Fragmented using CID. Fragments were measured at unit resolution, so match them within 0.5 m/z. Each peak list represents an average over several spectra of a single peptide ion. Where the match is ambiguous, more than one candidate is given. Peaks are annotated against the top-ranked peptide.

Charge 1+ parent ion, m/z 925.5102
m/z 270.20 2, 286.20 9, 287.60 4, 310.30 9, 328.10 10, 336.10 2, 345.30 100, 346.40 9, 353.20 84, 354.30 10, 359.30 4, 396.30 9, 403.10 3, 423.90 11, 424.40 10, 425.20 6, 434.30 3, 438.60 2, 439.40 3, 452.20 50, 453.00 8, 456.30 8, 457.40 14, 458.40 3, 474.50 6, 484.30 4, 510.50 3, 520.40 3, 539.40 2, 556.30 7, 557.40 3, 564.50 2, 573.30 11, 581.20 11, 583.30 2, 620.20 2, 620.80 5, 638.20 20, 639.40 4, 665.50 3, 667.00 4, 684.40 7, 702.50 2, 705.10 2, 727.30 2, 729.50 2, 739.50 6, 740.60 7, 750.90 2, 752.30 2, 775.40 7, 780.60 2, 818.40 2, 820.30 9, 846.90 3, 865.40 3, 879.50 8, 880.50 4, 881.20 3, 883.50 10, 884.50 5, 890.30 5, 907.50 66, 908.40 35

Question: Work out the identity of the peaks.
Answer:
mz,ion
345.30,y3 +GLR
573.30,y5 +VE
353.20,b3 +Q[Gln->pyro-Glu]IQ
452.20,b4 +V
581.20,b5 +E
638.20,b6 +G
328.10,y3-17
907.50,p-18
354.30,b3 13C

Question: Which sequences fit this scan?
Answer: Q[Gln->pyro-Glu]IQVEGLR, probability 99%

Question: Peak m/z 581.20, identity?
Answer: The signal at m/z 581.20 corresponds to b5, namely the first 5 residues (QIQVE), charge 1+.

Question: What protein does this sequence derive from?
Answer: RNA polymerase sigma factor RpoS (rpoS, P13445), residues 304 to 311.

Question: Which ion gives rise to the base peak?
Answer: m/z 345.30 is y3: the last 3 residues (GLR), charge 1+.